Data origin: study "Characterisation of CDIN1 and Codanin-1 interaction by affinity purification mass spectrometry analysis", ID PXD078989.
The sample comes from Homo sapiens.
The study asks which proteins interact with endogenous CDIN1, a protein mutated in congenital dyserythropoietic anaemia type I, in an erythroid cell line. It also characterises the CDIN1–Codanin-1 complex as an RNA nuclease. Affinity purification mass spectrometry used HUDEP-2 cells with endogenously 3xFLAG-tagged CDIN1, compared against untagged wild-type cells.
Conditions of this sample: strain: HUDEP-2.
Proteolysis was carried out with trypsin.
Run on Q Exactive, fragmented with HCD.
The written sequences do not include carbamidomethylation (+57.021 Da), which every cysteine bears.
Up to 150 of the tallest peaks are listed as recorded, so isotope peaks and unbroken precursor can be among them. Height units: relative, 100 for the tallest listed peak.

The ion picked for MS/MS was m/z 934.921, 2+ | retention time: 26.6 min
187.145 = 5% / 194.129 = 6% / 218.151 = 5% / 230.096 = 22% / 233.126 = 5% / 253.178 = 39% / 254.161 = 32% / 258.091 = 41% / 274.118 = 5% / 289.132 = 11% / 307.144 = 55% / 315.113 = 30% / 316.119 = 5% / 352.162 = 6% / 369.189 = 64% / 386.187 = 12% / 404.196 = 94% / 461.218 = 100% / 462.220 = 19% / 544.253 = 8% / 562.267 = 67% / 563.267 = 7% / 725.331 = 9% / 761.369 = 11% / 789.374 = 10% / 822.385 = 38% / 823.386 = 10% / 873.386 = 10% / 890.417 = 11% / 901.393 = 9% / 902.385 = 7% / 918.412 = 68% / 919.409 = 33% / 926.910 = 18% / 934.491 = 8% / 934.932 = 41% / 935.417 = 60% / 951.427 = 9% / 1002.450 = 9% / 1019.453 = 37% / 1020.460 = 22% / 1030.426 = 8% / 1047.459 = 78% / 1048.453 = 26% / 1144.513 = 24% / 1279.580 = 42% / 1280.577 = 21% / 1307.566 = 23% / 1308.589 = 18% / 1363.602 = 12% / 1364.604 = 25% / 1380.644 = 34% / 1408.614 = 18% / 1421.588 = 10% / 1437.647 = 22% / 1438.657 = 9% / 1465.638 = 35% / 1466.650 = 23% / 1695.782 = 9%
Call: unidentified